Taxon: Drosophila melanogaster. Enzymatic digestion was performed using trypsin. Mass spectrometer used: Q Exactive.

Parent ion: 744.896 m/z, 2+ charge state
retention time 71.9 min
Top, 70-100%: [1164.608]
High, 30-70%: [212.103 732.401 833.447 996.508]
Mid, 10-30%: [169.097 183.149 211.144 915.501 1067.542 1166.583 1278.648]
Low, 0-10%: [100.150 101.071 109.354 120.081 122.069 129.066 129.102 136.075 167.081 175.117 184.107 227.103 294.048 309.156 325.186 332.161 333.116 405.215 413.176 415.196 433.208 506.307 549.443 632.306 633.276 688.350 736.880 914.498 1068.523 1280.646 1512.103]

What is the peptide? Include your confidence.
LPNPAYTPEIFAR
Est. probability: 99%

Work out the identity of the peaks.
175.117 y1 +R, 506.307 y4 +IFA, 732.401 y6 +PE, 833.447 y7 +T, 996.508 y8 +Y, 1067.542 y9 +A, 1164.608 y10 +P, 1278.648 y11 +N, 688.350 y12^2 +P, 211.144 b2 +LP, 325.186 b3 +N, 405.215 b4-17, 183.149 a2, 169.097 internal-PA, 184.107 internal-PN-28, 212.103 internal-PN, 227.103 internal-PE, 309.156 internal-PNP, 332.161 internal-PAY, 433.208 internal-PAYT, 120.081 immonium F, 136.075 immonium Y

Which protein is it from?
Male fertility factor kl3 (kl-3, A8Y5B7), residues 3661 to 3673.

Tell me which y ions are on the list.
y1, y4, y6, y7, y8, y9, y10, y11 and y12.

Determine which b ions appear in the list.
b2 and b3.